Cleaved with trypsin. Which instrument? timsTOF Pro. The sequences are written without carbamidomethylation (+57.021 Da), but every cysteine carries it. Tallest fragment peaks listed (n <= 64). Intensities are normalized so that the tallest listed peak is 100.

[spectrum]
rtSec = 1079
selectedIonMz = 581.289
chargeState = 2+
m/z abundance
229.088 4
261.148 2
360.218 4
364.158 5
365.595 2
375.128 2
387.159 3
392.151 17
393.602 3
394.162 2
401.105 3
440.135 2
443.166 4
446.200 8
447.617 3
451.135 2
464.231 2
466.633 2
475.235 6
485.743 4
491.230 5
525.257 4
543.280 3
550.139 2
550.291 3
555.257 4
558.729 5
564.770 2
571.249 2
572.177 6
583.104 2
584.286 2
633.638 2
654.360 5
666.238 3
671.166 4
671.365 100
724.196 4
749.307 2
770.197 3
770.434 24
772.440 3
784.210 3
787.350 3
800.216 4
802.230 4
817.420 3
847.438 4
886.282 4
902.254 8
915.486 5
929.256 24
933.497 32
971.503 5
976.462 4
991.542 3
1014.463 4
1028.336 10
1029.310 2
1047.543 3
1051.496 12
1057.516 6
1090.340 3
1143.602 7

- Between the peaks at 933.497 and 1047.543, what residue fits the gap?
  A gap of 114.046 fits asparagine (N), residue mass 114.043.

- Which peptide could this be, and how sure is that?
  {"NNYVPVDVNK": "very strong"}

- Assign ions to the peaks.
  229.09 [b(2)], 360.22 [y(3)], 364.16 [a(3)], 375.13 [b(3)-NH3], 392.15 [b(3)], 491.23 [b(4)], 571.25 [b(5)-NH3], 671.37 [y(6)], 770.43 [y(7)], 915.49 [y(8)-H2O], 933.50 [y(8)], 1047.54 [y(9)]

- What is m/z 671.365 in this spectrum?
  The signal at m/z 671.365 is annotated y(6): the last 6 residues (PVDVNK), charge 1+.

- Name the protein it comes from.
  Dihydroxyacetone kinase (PDIGIT_LOCUS14525, A0A9W4XR92), residues 351 to 360.

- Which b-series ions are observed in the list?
  b2, b3 and b4.